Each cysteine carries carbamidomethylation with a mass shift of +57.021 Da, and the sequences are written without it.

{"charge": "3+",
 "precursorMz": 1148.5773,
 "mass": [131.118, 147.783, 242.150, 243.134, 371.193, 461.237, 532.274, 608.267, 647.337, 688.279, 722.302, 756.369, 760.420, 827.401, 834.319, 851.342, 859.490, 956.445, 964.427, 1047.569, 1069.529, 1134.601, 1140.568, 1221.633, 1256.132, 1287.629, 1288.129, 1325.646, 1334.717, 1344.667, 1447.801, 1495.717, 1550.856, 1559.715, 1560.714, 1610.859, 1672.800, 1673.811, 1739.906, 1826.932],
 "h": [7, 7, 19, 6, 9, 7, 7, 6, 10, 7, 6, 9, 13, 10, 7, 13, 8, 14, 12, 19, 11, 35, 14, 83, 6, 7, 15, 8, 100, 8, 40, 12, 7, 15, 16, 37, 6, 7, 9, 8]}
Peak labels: none made
Peptide call: no reliable match

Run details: Organism: Borreliella burgdorferi. Sample conditions: run type: fraction series; strain: B31-5A4; extract: total proteome, high pH reversed-phase fractionation; fraction: fraction 12.